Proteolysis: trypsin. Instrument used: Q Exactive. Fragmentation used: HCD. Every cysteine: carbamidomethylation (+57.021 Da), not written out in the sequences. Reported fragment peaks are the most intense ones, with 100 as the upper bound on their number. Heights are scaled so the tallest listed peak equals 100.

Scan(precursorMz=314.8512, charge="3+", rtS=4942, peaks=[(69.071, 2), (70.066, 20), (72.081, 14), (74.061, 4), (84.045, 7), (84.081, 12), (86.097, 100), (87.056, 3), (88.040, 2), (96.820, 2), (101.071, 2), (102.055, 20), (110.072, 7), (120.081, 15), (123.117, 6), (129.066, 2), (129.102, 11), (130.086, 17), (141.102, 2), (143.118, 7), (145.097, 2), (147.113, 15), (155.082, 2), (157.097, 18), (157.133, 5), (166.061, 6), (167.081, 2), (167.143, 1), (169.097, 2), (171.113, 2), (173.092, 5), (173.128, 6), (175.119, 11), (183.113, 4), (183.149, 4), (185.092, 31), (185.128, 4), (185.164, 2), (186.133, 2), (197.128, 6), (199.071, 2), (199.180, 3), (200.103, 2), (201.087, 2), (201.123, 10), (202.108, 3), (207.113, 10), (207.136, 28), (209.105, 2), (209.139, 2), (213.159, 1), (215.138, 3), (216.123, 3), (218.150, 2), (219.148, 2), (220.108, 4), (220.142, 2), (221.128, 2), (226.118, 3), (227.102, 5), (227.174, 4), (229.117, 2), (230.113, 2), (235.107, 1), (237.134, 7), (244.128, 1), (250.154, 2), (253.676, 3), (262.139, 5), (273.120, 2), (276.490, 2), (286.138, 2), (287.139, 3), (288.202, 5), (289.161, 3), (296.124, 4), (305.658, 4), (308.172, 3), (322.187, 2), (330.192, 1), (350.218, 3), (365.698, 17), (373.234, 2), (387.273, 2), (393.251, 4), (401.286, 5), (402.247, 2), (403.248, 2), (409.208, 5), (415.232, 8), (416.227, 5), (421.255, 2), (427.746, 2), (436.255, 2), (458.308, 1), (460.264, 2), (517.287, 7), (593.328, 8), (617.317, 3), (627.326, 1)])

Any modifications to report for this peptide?
Modifications to report: none.

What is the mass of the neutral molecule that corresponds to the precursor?
941.532 Da [(m/z − 1.00728) × 3].

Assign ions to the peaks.
mz,ion
72.081,Imm-V
74.061,y1^2
84.081,Imm-K-17
86.097,Imm-L/I
88.040,Imm-D
110.072,Imm-H
120.081,Imm-F
129.102,y1-18
130.086,y1-17
147.113,y1
185.164,a2
213.159,b2
244.128,y2-18
262.139,y2
308.172,internal VHA
322.187,internal HAL
350.218,b3
365.698,y6^2
403.248,b4-18
409.208,y3
415.232,y7^2
421.255,b4
593.328,y5

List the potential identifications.
LVHALFDK [near certain]

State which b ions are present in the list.
b2, b3 and b4.

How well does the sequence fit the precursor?
theoretical_mz=314.8518; error=-1.8 ppm.

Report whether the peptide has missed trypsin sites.
No missed sites.

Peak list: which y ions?
y1, y2, y3, y5, y6 and y7.